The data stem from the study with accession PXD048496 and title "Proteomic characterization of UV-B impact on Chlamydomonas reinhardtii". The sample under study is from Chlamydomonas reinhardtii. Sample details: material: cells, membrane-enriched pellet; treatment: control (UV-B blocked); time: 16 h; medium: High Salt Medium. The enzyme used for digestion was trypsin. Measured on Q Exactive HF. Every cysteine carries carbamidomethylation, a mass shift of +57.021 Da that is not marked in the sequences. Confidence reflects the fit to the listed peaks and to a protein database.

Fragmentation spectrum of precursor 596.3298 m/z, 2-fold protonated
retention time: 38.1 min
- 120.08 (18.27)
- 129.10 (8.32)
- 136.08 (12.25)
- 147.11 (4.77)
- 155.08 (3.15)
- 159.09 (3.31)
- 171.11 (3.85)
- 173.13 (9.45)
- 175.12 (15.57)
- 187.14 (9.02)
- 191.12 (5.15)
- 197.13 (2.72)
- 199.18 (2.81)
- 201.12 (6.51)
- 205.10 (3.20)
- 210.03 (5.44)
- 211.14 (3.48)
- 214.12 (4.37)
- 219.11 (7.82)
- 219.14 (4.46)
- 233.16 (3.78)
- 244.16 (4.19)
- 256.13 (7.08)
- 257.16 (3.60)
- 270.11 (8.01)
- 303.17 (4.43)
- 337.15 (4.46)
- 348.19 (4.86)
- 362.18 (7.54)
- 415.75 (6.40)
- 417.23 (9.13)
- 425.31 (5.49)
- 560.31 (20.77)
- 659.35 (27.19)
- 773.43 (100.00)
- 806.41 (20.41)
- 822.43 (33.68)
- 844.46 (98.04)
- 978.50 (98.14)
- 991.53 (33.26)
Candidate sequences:
1) SLFAGGVAGGLSR (fairly high)
Formula: C52H86N16O16; Calculated monoisotopic mass: 1190.6408 Da; Matched intensity: 52%; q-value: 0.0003
Matched peaks: 120.08 F immonium | 171.11 internal-VA | 173.13 a2 | 175.12 y1 | 191.12 internal-FA-CO | 201.12 b2 | 214.12 internal-GGV | 219.11 internal-FA | 348.19 b3 | 560.31 y6 | 773.43 y9 | 844.46 y10 | 991.53 y11